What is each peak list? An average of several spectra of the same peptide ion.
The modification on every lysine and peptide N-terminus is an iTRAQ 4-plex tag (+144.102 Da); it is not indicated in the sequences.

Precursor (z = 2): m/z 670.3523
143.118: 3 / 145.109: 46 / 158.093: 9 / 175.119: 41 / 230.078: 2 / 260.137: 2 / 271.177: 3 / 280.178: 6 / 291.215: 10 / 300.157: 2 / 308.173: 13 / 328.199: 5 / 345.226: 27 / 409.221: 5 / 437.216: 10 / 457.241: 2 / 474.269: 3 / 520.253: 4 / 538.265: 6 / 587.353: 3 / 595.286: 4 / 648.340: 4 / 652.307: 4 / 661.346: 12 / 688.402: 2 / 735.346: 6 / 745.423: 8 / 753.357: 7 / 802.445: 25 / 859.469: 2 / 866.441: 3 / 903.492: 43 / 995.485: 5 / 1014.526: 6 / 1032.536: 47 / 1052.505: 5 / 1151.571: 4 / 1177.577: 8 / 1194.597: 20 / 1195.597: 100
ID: YETGGTLEGLR (0.99)
Formula: C55[13C]3H94N15[15N]O20
Order not fixed by the main ion series: none
Peak identities: 1032.536 [y10], 145.109 [intact tag], 903.492 [y9], 175.119 [y1], 345.226 [y3], 802.445 [y8], 308.173 [b1], 661.346 [parent-H2O++], 437.216 [b2], 158.093 [y1-NH3], 745.423 [y7], 753.357 [b6], 1014.526 [y10-H2O], 735.346 [b6-H2O], 538.265 [b3], 280.178 [a1], 995.485 [b8], 409.221 [a2], 328.199 [y3-NH3], 1052.505 [b9], 652.307 [b5], 520.253 [b3-H2O], 595.286 [b4], 474.269 [y4], 587.353 [y5], 271.177 [y2-NH3], 866.441 [b7], 457.241 [y4-NH3], 688.402 [y6], 300.157 [internal LEG]

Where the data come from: Species: Plasmodium falciparum. The technique used to fragment the peptides was HCD.